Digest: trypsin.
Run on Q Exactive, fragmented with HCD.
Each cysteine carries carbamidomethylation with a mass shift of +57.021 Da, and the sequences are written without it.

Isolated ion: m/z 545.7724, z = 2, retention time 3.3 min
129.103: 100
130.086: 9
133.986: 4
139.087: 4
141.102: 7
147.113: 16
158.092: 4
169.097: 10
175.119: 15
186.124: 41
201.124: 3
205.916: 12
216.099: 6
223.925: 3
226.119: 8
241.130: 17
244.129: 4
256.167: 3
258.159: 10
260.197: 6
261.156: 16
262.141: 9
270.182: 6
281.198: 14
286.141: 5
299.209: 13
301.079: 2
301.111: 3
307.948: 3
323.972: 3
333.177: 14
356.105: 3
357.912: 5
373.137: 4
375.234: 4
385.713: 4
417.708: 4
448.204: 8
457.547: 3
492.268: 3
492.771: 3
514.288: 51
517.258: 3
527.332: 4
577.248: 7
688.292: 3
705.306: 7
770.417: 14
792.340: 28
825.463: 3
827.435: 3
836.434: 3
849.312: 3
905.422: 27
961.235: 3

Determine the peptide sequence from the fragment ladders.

In neutral form, the 2+ precursor at m/z 545.7724 has a mass of 1089.530 Da.

Start at 19.018 (water plus a proton) and follow the y series from the C-terminus:
y1 147.113: +128.095 = K
y2 262.141: +115.028 = D
y3 333.177: +71.036 = A
y4 448.204: +115.027 = D
y5 577.248: +129.044 = E
y6 705.306: +128.058 = Q
y7 792.340: +87.034 = S
y8 905.422: +113.082 = L/I
Between the last y ion and the whole peptide (MH+): 185.12 = maybe G + K; order not shown

b ions in order from the N-terminus, measured from a proton (1.007):
b2 186.124: +185.117 = maybe G + K; order not shown
b3 299.209: +113.085 = L/I

Partial sequence: (185.117 Da)LSQEDADK. Mass does not tell L from I, so L stands for either.

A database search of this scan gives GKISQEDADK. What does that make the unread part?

185.117 = GK (calculated 185.116)
Calculated mass 1089.530 Da; observed 1089.530 Da.

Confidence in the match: secure, 99%
Peak labels: 129.103 y1-H2O; 186.124 b2; 792.340 y7; 905.422 y8; 147.113 y1; 281.198 b3-H2O; 333.177 y3; 299.209 b3; 169.097 b2-NH3; 130.086 y1-NH3; 262.141 y2; 448.204 y4; 577.248 y5; 705.306 y6; 244.129 y2-H2O; 373.137 int QED; 517.258 y9^2